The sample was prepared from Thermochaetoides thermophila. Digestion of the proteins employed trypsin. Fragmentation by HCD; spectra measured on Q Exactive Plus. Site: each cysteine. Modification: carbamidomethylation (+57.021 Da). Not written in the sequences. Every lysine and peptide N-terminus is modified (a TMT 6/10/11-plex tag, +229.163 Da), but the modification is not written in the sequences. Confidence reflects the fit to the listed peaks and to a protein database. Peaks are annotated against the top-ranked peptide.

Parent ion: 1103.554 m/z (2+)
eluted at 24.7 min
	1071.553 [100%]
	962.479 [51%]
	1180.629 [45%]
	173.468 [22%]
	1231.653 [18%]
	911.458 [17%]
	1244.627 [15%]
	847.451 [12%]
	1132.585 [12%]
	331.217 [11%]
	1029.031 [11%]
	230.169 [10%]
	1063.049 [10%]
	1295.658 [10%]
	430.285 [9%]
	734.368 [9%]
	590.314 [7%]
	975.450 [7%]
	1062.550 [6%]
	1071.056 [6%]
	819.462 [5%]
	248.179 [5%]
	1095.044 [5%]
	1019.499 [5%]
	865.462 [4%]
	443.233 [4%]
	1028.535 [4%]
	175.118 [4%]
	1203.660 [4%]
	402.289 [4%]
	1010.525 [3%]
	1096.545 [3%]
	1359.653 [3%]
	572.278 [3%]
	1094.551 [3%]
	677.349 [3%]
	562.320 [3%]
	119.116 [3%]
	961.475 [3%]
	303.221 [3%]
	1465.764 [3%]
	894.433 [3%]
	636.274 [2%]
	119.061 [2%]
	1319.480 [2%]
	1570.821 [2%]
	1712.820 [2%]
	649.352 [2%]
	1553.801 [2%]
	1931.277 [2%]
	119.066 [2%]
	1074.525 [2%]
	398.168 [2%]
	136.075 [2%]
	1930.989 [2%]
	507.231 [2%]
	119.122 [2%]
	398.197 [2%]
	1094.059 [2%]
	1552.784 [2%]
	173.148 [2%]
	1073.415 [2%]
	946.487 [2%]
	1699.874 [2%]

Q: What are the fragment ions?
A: {"y1 +R": 175.118, "y4 +M(ox)QG": 507.231, "y5 +E": 636.274, "y8 +PLE": 975.450, "y9 +V": 1074.525, "y11 +GL": 1244.627, "y12 +N(deam)": 1359.653, "b1 +T": 331.217, "b2 +V": 430.285, "b3 +C": 590.314, "b4 +S": 677.349, "b5 +G": 734.368, "b6 +L": 847.451, "b7 +N(deam)": 962.479, "b8 +G": 1019.499, "b9 +L": 1132.585, "b10 +V": 1231.653, "b13 +PLE": 1570.821, "b14 +E": 1699.874, "y4-CH4SO": 443.233, "y5-CH4SO": 572.278, "y8-CH4SO": 911.458, "y9-CH4SO": 1010.525, "y11-CH4SO": 1180.629, "y12-CH4SO": 1295.658, "y14-CH4SO": 1465.764, "y15-CH4SO": 1552.784, "y16-CH4SO": 1712.820, "b13-NH3": 1553.801, "a1": 303.221, "a2": 402.289, "a3": 562.320, "a4": 649.352, "a6": 819.462, "a10": 1203.660, "p-CH4SO(2+)": 1071.553, "p-H2O(2+)": 1094.551, "p-NH3(2+)": 1095.044, "tag ion": 230.169}

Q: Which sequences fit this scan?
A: TVCSGLN(deam)GLVPLEEM(ox)QGR [99%]

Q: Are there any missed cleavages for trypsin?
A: No site was missed.

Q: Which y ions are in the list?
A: y1, y4, y5, y8, y9, y11 and y12.

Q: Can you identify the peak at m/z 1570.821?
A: The peak at m/z 1570.821 is b13: the first 13 residues (TVCSGLNGLVPLE), charge 1+.